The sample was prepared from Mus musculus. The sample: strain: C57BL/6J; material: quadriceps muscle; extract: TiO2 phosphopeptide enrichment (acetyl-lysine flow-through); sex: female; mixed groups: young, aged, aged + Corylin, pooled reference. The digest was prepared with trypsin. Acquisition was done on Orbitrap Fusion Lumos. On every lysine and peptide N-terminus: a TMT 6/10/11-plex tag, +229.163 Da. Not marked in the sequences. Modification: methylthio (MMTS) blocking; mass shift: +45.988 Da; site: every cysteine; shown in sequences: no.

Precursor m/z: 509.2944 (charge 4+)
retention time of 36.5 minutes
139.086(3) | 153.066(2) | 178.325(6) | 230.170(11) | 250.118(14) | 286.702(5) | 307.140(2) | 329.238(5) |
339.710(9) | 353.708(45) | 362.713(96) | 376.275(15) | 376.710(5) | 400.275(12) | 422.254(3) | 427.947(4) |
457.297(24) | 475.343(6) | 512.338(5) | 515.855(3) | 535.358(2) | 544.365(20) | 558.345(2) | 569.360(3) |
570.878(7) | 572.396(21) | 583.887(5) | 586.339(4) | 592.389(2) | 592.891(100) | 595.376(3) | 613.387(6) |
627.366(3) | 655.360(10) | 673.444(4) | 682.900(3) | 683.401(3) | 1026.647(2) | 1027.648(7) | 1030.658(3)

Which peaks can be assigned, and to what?
376.275 [y1 +K], 475.343 [y2 +V], 572.396 [y3 +P], 286.702 [y3^2], 673.444 [y4 +T], 515.855 [y5^2 +K], 544.365 [y6^2 +G], 592.891 [y7^2 +P], 427.947 [y8^3 +P], 329.238 [b1 +V], 400.275 [b2 +A], 457.297 [b3 +G], 586.339 [b4 +E], 535.358 [y6-18^2], 583.887 [y7-18^2], 655.360 [b5-98], 682.900 [b10-98^2], 558.345 [a4], 512.338 [internal PGK], 613.387 [internal PGKT], 230.170 [whole tag], 683.401 [b10-98^2 M+1]

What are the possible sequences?
VAGES(+79.97)PPGKTPVK
Probability correct: 0.99

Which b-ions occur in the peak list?
b1, b2, b3 and b4.